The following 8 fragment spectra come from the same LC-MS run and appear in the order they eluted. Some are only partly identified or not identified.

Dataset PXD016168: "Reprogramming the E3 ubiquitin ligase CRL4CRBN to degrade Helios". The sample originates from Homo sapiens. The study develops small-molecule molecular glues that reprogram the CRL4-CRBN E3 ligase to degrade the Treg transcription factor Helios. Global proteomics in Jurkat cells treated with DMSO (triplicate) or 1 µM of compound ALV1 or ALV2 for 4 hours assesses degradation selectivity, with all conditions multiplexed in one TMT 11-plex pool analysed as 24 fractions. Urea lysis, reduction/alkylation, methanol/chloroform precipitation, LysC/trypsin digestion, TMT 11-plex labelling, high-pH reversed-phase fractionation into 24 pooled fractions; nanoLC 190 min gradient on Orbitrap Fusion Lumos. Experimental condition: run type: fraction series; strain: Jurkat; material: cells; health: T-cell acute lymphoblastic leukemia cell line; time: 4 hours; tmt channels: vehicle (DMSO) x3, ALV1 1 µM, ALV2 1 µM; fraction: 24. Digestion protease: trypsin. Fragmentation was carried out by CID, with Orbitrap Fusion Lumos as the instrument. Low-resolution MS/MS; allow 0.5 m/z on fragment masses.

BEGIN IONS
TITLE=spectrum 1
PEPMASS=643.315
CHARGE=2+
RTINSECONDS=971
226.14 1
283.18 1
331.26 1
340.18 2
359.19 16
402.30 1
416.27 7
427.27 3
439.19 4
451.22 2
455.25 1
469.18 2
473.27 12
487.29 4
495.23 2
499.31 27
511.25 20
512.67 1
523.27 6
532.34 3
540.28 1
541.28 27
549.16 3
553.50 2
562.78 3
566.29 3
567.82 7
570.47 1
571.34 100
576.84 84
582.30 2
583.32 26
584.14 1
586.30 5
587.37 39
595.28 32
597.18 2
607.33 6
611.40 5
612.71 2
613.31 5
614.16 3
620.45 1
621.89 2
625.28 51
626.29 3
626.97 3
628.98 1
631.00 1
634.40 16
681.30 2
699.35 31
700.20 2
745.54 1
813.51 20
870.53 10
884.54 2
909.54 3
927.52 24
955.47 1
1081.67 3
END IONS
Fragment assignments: 359.19 [y4]; 416.27 [y5 +G]; 473.27 [y6 +G]; 699.35 [y8 +PE]; 587.37 [b4]; 813.51 [b6 +PE]; 870.53 [b7 +G]; 927.52 [b8 +G]; 1081.67 [b10 +PG]; 909.54 [b8-18]; 634.40 [prec-18(2+)]; 700.20 [y8 iso1]
Best candidate: [+229.1629]-TAGQPEGGPGAD
Estimated probability: 0.99
Other candidates: n/a
Calculated monoisotopic mass: 1284.6149 Da; Bond coverage: 5 of 11; Protein's organism: Homo sapiens; Termini: one end was not made by the enzyme

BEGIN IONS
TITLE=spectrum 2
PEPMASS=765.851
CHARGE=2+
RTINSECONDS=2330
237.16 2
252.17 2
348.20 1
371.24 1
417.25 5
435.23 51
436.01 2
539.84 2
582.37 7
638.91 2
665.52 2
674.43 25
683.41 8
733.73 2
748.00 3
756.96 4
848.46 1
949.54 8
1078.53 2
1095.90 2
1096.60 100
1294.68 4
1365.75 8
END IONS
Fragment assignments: 237.16 [y2 +AM[+15.9949]]; 435.23 [y4 +PT]; 582.37 [y5 +F]; 683.41 [y6 +T]; 848.46 [b6]; 949.54 [b7 +T]; 1096.60 [b8 +F]; 1294.68 [b10 +PT]; 1365.75 [b11 +A]; 417.25 [y4-18]; 1078.53 [b8-18]; 756.96 [prec-18(2+)]
Best candidate: [+229.1629]-SQSSNDTFPTAM[+15.9949]
Estimated probability: 0.99
Other candidates: n/a
Calculated monoisotopic mass: 1529.6871 Da; Bond coverage: 5 of 11; Protein's organism: Homo sapiens; Termini: one end was not made by the enzyme

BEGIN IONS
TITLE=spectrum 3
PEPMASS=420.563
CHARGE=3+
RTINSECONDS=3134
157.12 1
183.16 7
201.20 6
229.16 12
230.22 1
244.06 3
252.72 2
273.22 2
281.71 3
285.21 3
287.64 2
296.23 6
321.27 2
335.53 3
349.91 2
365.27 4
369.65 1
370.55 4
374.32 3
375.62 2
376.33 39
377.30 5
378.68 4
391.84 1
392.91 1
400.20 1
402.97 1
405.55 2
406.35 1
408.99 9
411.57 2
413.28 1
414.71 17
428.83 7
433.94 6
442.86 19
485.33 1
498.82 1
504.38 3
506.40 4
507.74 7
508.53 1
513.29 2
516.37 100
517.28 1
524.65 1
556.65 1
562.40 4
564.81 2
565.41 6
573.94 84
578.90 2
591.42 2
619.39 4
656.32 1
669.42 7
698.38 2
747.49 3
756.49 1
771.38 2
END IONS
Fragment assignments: 376.33 [y1 +K[+229.1629]]; 562.40 [y2 +W]; 281.71 [y2(2+)]; 619.39 [y3 +G]; 747.49 [y4 +Q]; 374.32 [y4(2+)]; 516.37 [y6(2+) +FH]; 573.94 [y7(2+) +D]; 229.16 [b2 +LD]; 513.29 [b4 +FH]; 698.38 [b6 +QG]; 201.20 [a2]; 442.86 [b7(2+) or y5(2+)]; 414.71 [prec-18(3+)]; 377.30 [y1 iso1]
Best candidate: LDFHQGWK[+229.1629]
Estimated probability: 0.99
Other candidates: n/a
Calculated monoisotopic mass: 1258.6661 Da; Bond coverage: 6 of 7; Protein's organism: Homo sapiens

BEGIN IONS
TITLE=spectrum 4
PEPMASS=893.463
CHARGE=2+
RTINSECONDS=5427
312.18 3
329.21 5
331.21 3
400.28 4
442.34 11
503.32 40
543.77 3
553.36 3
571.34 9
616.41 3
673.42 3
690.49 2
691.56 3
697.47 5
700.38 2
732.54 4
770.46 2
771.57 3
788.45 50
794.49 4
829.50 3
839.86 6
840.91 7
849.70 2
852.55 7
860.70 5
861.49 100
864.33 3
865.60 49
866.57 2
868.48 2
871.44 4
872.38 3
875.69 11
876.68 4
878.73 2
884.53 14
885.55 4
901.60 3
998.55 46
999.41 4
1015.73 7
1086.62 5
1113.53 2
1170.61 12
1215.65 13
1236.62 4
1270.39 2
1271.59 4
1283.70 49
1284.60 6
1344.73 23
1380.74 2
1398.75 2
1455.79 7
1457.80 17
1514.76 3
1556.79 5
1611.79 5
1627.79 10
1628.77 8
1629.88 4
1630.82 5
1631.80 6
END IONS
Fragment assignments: 329.21 [y3 +PGR]; 442.34 [y4 +L]; 571.34 [y5 +Q[+0.9840]]; 700.38 [y6 +E]; 771.57 [y7 +A]; 998.55 [y9 +IN]; 1113.53 [y10 +D]; 1170.61 [y11 +G]; 1283.70 [y12 +L]; 1398.75 [y13 +D]; 1455.79 [y14 +G]; 331.21 [b1 +[+229.1629]-T]; 503.32 [b3 +GD]; 616.41 [b4 +L]; 673.42 [b5 +G]; 788.45 [b6 +D]; 901.60 [b7 +I]; 1086.62 [b9 +NA]; 1215.65 [b10 +E]; 1344.73 [b11 +Q[+0.9840]]; 1457.80 [b12 +L]; 1611.79 [b14 +PG]; 312.18 [y3-17]; 553.36 [y5-18]; 868.48 [y8-17]; 1380.74 [y13-18]; 770.46 [b6-18]; 884.53 [prec-18(2+)]; 999.41 [y9 iso1]; 1284.60 [y12 iso1]
Best candidate: [+229.1629]-TGDLGDINAEQ[+0.9840]LPGR
Estimated probability: 0.99
Other candidates: n/a
Calculated monoisotopic mass: 1784.9107 Da; Bond coverage: 13 of 14; Protein's organism: Homo sapiens

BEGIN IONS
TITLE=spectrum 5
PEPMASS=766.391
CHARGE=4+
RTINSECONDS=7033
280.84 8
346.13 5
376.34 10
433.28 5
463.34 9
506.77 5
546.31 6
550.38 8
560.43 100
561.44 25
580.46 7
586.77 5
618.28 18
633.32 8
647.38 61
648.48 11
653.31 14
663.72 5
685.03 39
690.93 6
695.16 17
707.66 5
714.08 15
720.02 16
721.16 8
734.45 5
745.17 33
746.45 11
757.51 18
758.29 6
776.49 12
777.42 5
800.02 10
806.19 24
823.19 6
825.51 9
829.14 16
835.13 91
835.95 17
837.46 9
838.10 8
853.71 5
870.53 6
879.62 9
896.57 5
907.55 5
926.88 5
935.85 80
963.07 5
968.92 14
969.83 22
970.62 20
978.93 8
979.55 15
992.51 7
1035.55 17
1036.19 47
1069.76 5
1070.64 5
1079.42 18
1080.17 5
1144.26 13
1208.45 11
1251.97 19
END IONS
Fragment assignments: 376.34 [y1 +K[+229.1629]]; 463.34 [y2 +S]; 560.43 [y3 +P]; 280.84 [y3(2+)]; 647.38 [y4 +S]; 776.49 [y5 +E]; 992.51 [y7 +SE]; 653.31 [y10(2+) +LSL]; 506.77 [b6(2+)]; 550.38 [b7(2+) +S]; 835.13 [b12(2+)]; 935.85 [b14(2+) +SL]; 978.93 [b15(2+) +S]; 1035.55 [b16(2+) +L]; 1079.42 [b17(2+) +S]; 1208.45 [b19(2+) +EE]; 1251.97 [b20(2+) +S]; 896.57 [b5-17]; 561.44 [y3 iso1]; 648.48 [y4 iso1]; 777.42 [y5 iso1]
Best candidate: [+229.1629]-DRWPEVSPEDTQSLSLSEESPSK[+229.1629] via the M+1 peak
Estimated probability: 0.85
Other candidates: [+229.1629]-DRWPEVSPEDTQ[+0.9840]SLSLSEESPSK[+229.1629], probability 0.10
Calculated monoisotopic mass: 3060.5293 Da; Bond coverage: 13 of 22; Protein's organism: Homo sapiens

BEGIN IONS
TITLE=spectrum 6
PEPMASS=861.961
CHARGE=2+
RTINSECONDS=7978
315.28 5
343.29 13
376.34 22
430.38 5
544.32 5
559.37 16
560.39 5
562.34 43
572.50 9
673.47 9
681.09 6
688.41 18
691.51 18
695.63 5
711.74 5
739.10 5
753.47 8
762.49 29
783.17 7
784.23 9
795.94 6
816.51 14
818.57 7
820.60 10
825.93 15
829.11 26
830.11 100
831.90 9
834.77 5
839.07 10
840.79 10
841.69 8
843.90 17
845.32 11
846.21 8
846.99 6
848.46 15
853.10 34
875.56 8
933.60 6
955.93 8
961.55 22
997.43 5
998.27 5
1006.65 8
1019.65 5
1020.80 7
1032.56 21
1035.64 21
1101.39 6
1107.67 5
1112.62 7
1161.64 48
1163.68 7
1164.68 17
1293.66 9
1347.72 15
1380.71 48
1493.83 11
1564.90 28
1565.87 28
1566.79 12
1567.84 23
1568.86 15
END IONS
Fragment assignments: 376.34 [y1 +K[+229.1629]]; 562.34 [y2 +W]; 691.51 [y3 +Q[+0.9840]]; 762.49 [y4 +A]; 875.56 [y5 +I]; 1035.64 [y6 +C[+57.0215]]; 1164.68 [y7 +E]; 1293.66 [y8 +E]; 1380.71 [y9 +S]; 343.29 [b1 +[+229.1629]-I]; 430.38 [b2 +S]; 559.37 [b3 +E]; 688.41 [b4 +E]; 848.46 [b5 +C[+57.0215]]; 961.55 [b6 +I]; 1032.56 [b7 +A]; 1161.64 [b8 +Q[+0.9840]]; 1347.72 [b9 +W]; 544.32 [y2-18]; 673.47 [y3-18]; 315.28 [a1]; 933.60 [a6]; 853.10 [prec-18(2+)]; 560.39 [b3 iso1]
Best candidate: [+229.1629]-ISEEC[+57.0215]IAQ[+0.9840]WK[+229.1629]
Estimated probability: 0.99
Other candidates: n/a
Calculated monoisotopic mass: 1721.9064 Da; Bond coverage: 9 of 9; Protein's organism: Homo sapiens

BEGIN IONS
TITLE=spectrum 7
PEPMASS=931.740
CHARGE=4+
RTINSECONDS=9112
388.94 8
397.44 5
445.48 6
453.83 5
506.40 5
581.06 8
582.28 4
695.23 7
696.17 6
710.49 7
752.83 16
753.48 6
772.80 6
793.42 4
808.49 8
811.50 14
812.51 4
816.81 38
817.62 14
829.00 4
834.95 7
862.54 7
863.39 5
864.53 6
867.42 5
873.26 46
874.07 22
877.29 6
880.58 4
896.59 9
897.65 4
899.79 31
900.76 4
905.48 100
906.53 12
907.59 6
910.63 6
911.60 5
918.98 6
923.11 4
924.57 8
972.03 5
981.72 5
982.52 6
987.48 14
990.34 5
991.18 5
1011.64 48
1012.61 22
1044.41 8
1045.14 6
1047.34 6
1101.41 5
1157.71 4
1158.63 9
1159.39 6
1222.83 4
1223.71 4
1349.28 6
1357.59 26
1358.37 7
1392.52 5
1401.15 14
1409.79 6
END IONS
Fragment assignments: 581.06 [y8(2+)]; 816.81 [y12(2+)]; 987.48 [y15(2+) +DII]; 1158.63 [y18(2+) +NNN]; 873.26 [y21(3+) +NGE]; 1357.59 [y22(2+) +P]; 905.48 [y22(3+)]; 1401.15 [y23(2+) +S]; 710.49 [b5]; 811.50 [b6 +T]; 924.57 [b7 +L]; 1011.64 [b8 +S]; 1222.83 [b10 +PN]; 793.42 [b6-18]; 896.59 [a7]; 812.51 [b6 iso1]; 1012.61 [b8 iso1]
Best candidate: [+229.1629]-PGPTQTLSPNGENNNDIIQDNN[+0.9840]GTIIPFRK[+229.1629]
Estimated probability: 0.75
Other candidates: [+229.1629]-PGPTQTLSPNGENNNDIIQDN[+0.9840]NGTIIPFRK[+229.1629], probability 0.10
Protein's organism: Homo sapiens

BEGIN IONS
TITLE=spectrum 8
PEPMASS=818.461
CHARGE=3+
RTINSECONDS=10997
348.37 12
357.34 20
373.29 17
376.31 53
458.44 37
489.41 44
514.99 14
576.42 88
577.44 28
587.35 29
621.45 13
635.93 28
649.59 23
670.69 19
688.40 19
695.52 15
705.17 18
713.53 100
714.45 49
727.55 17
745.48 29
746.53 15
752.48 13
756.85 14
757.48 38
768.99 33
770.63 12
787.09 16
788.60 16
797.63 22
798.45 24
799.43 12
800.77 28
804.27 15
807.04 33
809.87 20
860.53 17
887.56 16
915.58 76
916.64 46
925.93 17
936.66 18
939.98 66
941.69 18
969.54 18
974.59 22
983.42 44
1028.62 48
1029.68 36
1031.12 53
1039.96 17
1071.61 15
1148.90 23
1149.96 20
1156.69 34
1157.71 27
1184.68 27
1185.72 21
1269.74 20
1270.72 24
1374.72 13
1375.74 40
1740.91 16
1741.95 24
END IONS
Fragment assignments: 376.31 [y1 +K[+229.1629]]; 489.41 [y2 +L]; 576.42 [y3 +S]; 713.53 [y4 +H]; 357.34 [y4(2+)]; 941.69 [y6 +Q[+0.9840]V]; 1184.68 [y8 +NE]; 649.59 [y9(2+) +L]; 587.35 [b3 +[+229.1629]-DLE]; 688.40 [b4 +T]; 915.58 [b6 +QV]; 1028.62 [b7 +I]; 514.99 [b7(2+)]; 1156.69 [b8 +Q]; 1269.74 [b9 +L]; 756.85 [b11(2+) +NE]; 1740.91 [b13 +Q[+0.9840]V]; 939.98 [b14(2+) +H]; 983.42 [b15(2+) +S]; 1039.96 [b16(2+) +L]; 695.52 [y4-18]; 798.45 [b5-18]; 887.56 [a6]; 458.44 [b2 or b6(2+)]; 577.44 [y3 iso1]; 714.45 [y4 iso1]; 916.64 [b6 iso1]; 1029.68 [b7 iso1]; 1157.71 [b8 iso1]; 1185.72 [y8 iso1]
Best candidate: [+229.1629]-DLETQVIQLNEQ[+0.9840]VHSLK[+229.1629]
Estimated probability: 0.80
Other candidates: [+229.1629]-DLETQVIQLN[+0.9840]EQVHSLK[+229.1629], probability 0.15
Protein's organism: Homo sapiens